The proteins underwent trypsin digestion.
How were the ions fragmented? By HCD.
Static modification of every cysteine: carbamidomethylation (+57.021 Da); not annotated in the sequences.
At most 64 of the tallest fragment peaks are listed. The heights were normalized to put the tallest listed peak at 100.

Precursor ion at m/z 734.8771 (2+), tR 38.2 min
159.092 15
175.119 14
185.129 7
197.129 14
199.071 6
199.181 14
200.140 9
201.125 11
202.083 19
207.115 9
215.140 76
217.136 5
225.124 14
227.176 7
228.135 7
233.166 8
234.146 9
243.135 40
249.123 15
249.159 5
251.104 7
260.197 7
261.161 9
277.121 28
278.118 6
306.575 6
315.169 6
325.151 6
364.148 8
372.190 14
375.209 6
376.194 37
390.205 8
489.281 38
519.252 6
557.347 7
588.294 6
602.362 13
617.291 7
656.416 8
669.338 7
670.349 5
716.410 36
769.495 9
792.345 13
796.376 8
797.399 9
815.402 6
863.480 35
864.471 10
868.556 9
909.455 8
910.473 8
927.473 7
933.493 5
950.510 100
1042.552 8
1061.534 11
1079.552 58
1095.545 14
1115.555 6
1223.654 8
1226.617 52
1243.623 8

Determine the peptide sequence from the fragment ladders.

Neutral precursor mass: 1467.740 Da, from m/z 734.8771 at charge 2+.

We read the y series from the C-terminus, starting from water plus a proton (19.018):
y1 175.119: +156.101 = R
y3 376.194: +201.075 = a gap consistent with N + S
y4 489.281: +113.087 = L/I
y5 602.362: +113.081 = L/I
y6 716.410: +114.048 = N
y7 863.480: +147.070 = F
y8 950.510: +87.030 = S
y9 1079.552: +129.042 = E
y10 1226.617: +147.065 = F
Whole peptide (MH+) minus the last y ion: 242.13 = a gap consistent with E + L/I, or K + N

b series, read from the N-terminus, beginning at a proton (1.007):
b2 243.135: +242.128 = a gap consistent with E + L/I, or K + N
b3 390.205: +147.070 = F
b4 519.252: +129.047 = E

So far the sequence reads [gap 242.128]FESFNLL[gap 201.075]R, with masses in place of the unread parts. Leu and Ile weigh the same, so both are written L.

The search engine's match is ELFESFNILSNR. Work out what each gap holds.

EL weighs 242.127, for the gap of 242.128.
SN weighs 201.075, for the gap of 201.075.
The whole peptide comes to 1467.736 Da, against 1467.740 measured.

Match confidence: 99%
Peak labels: y8+ at 950.51 | a2+ at 215.14 | y9+ at 1079.55 | y10+ at 1226.62 | b2+ at 243.14 | y4+ at 489.28 | y3+ at 376.19 | y6+ at 716.41 | y7+ at 863.48 | internal-FE at 277.12 | internal-SN at 202.08 | internal-FE-CO at 249.12 | b2-H2O+ at 225.12 | internal-IL-CO at 199.18 | y1+ at 175.12 | b3-H2O+ at 372.19 | y5+ at 602.36 | internal-LS at 201.13 | y9-H2O+ at 1061.53 | internal-LF at 261.16 | internal-NI-CO at 200.14 | b3+ at 390.21 | internal-LF-CO at 233.17 | internal-NI at 228.14 | internal-IL at 227.18 | internal-LSN at 315.17 | b4+ at 519.25 | y11++ at 670.35 | y8-NH3+ at 933.49